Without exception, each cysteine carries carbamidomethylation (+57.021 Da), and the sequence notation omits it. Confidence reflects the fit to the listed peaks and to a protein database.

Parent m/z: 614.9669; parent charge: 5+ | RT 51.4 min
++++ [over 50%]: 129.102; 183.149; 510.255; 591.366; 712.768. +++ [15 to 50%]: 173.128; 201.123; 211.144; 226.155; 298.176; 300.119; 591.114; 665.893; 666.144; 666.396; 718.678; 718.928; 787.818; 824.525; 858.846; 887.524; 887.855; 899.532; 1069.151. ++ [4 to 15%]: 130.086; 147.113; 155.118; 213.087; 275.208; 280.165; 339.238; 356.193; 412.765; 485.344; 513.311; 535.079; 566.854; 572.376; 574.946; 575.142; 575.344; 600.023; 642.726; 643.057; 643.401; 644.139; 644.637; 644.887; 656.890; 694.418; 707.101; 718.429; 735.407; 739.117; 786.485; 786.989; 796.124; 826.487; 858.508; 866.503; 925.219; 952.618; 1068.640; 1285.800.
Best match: LSPISPDPKPIKPETGKPHVKPIEPIKK (near certain)
Elemental formula: C143H240N36O38 | Precursor mass error: +0.9 ppm | Share of listed intensity explained: 62% | Bonds covered: 15 of 27 | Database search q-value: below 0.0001 | Organism: Trichoplusia ni | Residues whose order the peaks leave open: L1-S2, P6-D7, P8-K9, P10-I11, P13-E14, T15-K17, P18-V20, P22-E24, P25-I26
Peaks accounted for:
- y1-H2O, 129.10
- y19³⁺, 712.77
- internal-PISPD, 510.26
- y24³⁺ 13C, 887.86
- y16²⁺, 899.53
- b2, 201.12
- a2, 173.13
- b3, 298.18
- y7, 824.53
- internal-SPD, 300.12
- y21³⁺, 787.82
- y24³⁺, 887.52
- y23³⁺ 13C, 858.85
- y19²⁺ 13C, 1069.15
- y11²⁺, 643.40
- y16³⁺, 600.02
- y17³⁺ 13C, 643.06
- y4, 485.34
- y1, 147.11
- y26⁵⁺ 13C2, 575.34
- y2, 275.21
- y23³⁺, 858.51
- internal-KPI, 339.24
- y19²⁺, 1068.64
- y26⁵⁺ 13C, 575.14
- y14²⁺ 13C, 786.99
- y26⁵⁺, 574.95
- y14²⁺, 786.49
- y1-NH3, 130.09
- y17³⁺, 642.73
- y25³⁺, 925.22
- b3-H2O, 280.17
- y7²⁺, 412.77
- y8, 952.62
- y11, 1285.80

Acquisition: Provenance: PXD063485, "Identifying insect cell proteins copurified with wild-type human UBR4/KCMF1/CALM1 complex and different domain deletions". The sample material stems from Trichoplusia ni. Proteins were cut into peptides with trypsin. Recorded with HCD fragmentation (instrument: Orbitrap Exploris 480).